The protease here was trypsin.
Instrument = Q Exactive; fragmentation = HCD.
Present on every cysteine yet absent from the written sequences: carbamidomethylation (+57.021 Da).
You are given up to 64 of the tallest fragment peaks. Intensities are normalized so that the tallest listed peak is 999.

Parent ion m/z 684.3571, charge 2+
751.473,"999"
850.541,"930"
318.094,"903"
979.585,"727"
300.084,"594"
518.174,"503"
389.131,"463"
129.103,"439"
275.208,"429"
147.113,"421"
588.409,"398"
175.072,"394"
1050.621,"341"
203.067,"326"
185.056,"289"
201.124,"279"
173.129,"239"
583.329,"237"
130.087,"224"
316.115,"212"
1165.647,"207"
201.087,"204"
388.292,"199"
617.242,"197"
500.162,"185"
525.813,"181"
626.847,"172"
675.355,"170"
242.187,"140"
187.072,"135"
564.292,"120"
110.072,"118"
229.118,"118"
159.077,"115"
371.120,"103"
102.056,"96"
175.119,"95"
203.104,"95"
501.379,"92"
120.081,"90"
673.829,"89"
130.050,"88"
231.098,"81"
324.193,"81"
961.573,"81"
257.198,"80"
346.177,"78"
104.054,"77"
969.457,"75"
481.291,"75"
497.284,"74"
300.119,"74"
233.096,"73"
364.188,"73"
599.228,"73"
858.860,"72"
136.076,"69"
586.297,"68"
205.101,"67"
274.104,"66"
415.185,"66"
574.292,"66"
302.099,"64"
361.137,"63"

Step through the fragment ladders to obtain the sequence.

A neutral mass of 1366.700 Da follows from the precursor at m/z 684.3571 with charge 2+.

From a start of water plus a proton (19.018), the y ions read from the C-terminal end:
y1 147.113: +128.095 = K
y2 275.208: +128.095 = K
y3 388.292: +113.084 = L/I
y4 501.379: +113.087 = L/I
y5 588.409: +87.030 = S
y6 751.473: +163.064 = Y
y7 850.541: +99.068 = V
y8 979.585: +129.044 = E
y9 1050.621: +71.036 = A
y10 1165.647: +115.026 = D
Remainder from the last y ion to MH+: 202.06 = a gap that could be A + M, or D + S

b ladder (N-terminus first), start = proton (1.007):
b2 203.067: +202.060 = a gap that could be A + M, or D + S
b3 318.094: +115.027 = D
b4 389.131: +71.037 = A
b5 518.174: +129.043 = E
b6 617.242: +99.068 = V

Together the steps give (202.060 Da)DAEVYSLLKK, with each open stretch written as its mass. Leu and Ile weigh the same, so both are written L.

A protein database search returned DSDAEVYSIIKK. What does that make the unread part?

- DS: calculated 202.059, observed 202.060
The whole peptide comes to 1366.698 Da, against 1366.700 measured.

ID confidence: 99%
Explained peaks:
751.47  y6
850.54  y7
318.09  b3
979.59  y8
300.08  b3-H2O
518.17  b5
389.13  b4
129.10  y1-H2O
275.21  y2
147.11  y1
588.41  y5
175.07  a2
1050.62  y9
203.07  b2
185.06  b2-H2O
201.12  int. SI
173.13  int. SI-CO
583.33  y10²⁺
130.09  y1-NH3
316.12  int. DAE
1165.65  y10
201.09  int. AE
388.29  y3
617.24  b6
500.16  b5-H2O
525.81  y9²⁺
626.85  y11²⁺
675.36  precursor-H2O²⁺
242.19  int. IK
187.07  int. DA
229.12  int. EV
159.08  int. DA-CO
371.12  b4-H2O
102.06  Imm-E
501.38  y4
961.57  y8-H2O
257.20  y2-H2O
346.18  int. YSI-H2O
481.29  y8-H2O²⁺
364.19  int. YSI
599.23  b6-H2O
136.08  Imm-Y
274.10  int. SDA
415.19  int. DAEV
361.14  a4